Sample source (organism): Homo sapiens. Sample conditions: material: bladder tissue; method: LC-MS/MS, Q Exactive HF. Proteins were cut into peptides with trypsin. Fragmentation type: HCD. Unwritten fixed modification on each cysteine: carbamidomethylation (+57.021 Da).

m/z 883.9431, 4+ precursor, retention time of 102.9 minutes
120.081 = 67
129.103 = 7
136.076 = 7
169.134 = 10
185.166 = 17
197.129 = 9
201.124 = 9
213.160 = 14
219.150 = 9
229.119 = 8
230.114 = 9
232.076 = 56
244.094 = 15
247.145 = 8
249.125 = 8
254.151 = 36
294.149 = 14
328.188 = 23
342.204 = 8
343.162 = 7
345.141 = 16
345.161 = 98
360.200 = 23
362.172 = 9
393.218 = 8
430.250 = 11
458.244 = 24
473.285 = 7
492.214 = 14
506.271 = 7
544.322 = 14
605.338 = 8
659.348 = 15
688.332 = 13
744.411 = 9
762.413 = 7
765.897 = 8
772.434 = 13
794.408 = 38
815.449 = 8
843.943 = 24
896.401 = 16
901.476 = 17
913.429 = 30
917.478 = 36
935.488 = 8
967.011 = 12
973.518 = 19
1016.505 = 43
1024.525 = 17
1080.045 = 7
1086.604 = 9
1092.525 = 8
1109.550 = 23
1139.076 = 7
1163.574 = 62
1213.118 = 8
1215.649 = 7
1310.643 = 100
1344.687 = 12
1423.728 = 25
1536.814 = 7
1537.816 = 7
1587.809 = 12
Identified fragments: y2 at 294.149; y3 at 393.218; y6 at 744.411; y7 at 815.449; y9 at 973.518; y10 at 1086.604; y11 at 1215.649; y12 at 1344.687; y14(2+) at 765.897; y15 at 1587.809; y15(2+) at 794.408; y16(2+) at 843.943; y17(2+) at 917.478; y18(2+) at 967.011; y19(2+) at 1024.525; y21(2+) at 1139.076; b2 at 213.160; b3 at 328.188; b8 at 913.429; b10 at 1109.550; y1-H2O at 129.103; y15-CH4SO(2+) at 762.413; y20-NH3(2+) at 1080.045; b8-NH3 at 896.401; b10-NH3 at 1092.525; a2 at 185.166; int SAA at 230.114; int LDI at 342.204; int DIN at 343.162; int TQD at 345.141; int DVF at 362.172; int FTQD at 492.214; int PVFTQD at 688.332; imm F at 120.081
Peptide call: VLDINDNEPVFTQDVFVGSVEELSAAHTLVM(+15.99)K
Reliability: 99%
Modified residues: oxidation on M31; Elemental formula: C156H246N38O53S; Theoretical neutral mass: 3531.7443 Da; Error: -0.3 ppm; Cleavages seen: 19 of 31; Taxon: Homo sapiens; Precursor neutral mass: 3531.743 Da; Order not fixed by the main ion series: V1-L2, I4-E8, P9-V10, T12-Q13, S19-V20, S24-A25, H27-L29, M31-K32
Likely also present: ACLIFFDEIDAIGGAR, charge 2, m/z 884.44; its peaks: b2 at 232.076; b3 at 345.161; y4 at 360.200; b4 at 458.244; y5 at 473.285; y6 at 544.322; y7 at 659.348; y8 at 772.434; y9 at 901.476; y10 at 1016.505; y11 at 1163.574; y12 at 1310.643; y13 at 1423.728; y14 at 1536.814